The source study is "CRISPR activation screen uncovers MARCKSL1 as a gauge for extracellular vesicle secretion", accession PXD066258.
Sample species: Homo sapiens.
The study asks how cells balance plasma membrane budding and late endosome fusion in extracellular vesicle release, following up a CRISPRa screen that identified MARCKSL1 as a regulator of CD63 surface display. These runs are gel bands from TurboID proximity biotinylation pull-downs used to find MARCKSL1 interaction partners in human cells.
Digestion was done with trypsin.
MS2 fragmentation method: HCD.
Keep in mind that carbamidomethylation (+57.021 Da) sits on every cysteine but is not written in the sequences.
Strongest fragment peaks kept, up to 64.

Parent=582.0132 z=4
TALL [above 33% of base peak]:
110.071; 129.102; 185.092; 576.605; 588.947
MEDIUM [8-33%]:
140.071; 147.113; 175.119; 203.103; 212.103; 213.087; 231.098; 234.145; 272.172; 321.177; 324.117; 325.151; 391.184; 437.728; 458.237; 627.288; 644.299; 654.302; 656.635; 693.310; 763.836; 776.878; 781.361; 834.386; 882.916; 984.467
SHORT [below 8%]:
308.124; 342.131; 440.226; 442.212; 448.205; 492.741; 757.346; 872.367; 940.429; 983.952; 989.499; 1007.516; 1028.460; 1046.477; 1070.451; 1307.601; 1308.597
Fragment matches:
* 147.113 = y(1)+
* 234.145 = y(2)+
* 321.177 = y(3)+
* 458.237 = y(4)+
* 644.299 = y(6)+
* 781.361 = y(7)+
* 391.184 = y(7)++
* 448.205 = y(8)++
* 776.878 = y(14)++
* 834.386 = y(15)++
* 882.916 = y(16)++
* 588.947 = y(16)+++
* 940.429 = y(17)++
* 627.288 = y(17)+++
* 983.952 = y(18)++
* 129.102 = y(1)-H2O+
* 440.226 = y(4)-H2O+
* 212.103 = b(2)-H2O+
* 213.087 = b(2)-NH3+
* 342.131 = b(3)-NH3+
* 763.836 = b(14)-H2O++
* 185.092 = int. TT-H2O
* 203.103 = int. TT
* 231.098 = int. TE
* 110.071 = imm. H
Best match: QTESDPDADRTTLNHADHSSK
Estimated confidence: 0.99
Modified residues: none; Chemical formula: C92H145N31O40; Mass error: -1.2 ppm; Bond coverage: 12 of 20; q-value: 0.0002; Source protein: EH domain-binding protein 1 (EHBP1, Q8NDI1); Taxon: Homo sapiens; Precursor neutral mass: 2324.024 Da